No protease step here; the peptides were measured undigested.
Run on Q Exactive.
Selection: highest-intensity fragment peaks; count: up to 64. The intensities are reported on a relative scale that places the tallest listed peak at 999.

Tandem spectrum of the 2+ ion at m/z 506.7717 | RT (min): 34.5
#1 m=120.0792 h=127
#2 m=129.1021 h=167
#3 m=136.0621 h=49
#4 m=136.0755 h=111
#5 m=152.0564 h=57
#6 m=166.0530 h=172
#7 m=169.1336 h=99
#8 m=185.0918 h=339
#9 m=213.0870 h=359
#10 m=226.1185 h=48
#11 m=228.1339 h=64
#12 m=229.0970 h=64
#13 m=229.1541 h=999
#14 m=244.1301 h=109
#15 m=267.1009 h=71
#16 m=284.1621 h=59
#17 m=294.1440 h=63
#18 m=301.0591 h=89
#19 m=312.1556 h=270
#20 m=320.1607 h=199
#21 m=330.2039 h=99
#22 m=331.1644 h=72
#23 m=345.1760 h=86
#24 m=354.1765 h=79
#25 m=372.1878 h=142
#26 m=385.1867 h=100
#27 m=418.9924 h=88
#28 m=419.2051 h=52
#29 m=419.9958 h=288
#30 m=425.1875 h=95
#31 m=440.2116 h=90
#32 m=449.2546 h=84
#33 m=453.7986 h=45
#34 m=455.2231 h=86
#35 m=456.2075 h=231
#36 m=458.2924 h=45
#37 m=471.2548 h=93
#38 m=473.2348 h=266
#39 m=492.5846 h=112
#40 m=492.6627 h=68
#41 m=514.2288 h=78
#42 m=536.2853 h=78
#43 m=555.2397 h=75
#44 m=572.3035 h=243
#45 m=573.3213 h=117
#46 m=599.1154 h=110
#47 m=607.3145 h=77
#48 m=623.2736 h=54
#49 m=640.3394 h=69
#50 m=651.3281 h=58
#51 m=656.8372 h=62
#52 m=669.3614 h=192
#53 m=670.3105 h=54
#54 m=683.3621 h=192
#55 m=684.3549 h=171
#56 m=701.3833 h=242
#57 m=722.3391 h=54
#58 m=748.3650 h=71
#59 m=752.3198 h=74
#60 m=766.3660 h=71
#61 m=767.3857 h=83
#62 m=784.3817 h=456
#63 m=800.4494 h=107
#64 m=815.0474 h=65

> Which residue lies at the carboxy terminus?
Leucine or isoleucine, symbol L/I.

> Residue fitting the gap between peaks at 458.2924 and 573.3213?
Gap 115.0289: aspartate (D), residue mass 115.0269.

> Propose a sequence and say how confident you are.
DPVQDKTPL
Posterior probability: 0.99

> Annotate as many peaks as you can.
185.0918 [a2]; 213.0870 [b2]; 228.1339 [VQ internal]; 229.1541 [y2]; 244.1301 [DK internal]; 284.1621 [a3]; 294.1440 [b3-H2O]; 312.1556 [b3]; 330.2039 [y3]; 345.1760 [DKT internal]; 372.1878 [QDK internal]; 440.2116 [b4]; 449.2546 [y8++]; 458.2924 [y4]; 471.2548 [VQDK internal]; 473.2348 [QDKT internal]; 555.2397 [b5]; 573.3213 [y5]; 683.3621 [y6-H2O]; 684.3549 [y6-NH3]; 701.3833 [y6]; 766.3660 [b7-H2O]; 784.3817 [b7]; 800.4494 [y7]